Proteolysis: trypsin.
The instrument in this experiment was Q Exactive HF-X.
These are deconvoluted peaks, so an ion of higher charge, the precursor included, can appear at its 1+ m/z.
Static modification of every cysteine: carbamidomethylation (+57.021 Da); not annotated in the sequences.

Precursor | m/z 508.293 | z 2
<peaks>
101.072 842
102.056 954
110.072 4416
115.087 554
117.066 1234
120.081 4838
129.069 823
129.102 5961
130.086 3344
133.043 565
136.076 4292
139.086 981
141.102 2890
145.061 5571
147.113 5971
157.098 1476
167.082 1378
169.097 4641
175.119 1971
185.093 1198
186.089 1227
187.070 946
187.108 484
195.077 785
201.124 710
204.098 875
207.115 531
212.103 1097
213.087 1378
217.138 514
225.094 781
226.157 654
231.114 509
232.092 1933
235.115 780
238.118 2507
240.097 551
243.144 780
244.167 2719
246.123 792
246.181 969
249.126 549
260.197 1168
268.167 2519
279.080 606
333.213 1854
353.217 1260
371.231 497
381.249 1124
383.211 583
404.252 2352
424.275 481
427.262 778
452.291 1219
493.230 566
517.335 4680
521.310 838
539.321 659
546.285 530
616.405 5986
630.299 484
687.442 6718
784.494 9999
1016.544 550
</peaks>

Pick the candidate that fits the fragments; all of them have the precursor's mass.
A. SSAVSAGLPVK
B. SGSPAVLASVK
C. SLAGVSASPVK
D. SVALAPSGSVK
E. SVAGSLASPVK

B, that is, SGSPAVLASVK.

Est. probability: 99%
Ions assigned:
147.113  y1+
246.181  y2+
333.213  y3+
404.252  y4+
517.335  y5+
616.405  y6+
687.442  y7+
784.494  y8+
145.061  b2+
232.092  b3+
129.102  y1-H2O+
130.086  y1-NH3+
427.262  y9-H2O++
117.066  a2+
204.098  a3+
141.102  int PA-CO
157.098  int SP-CO
167.082  int SP-H2O
169.097  int PA
185.093  int SP
187.108  int SV
268.167  int PAV
371.231  int VLAS
381.249  int PAVL
539.321  int PAVLAS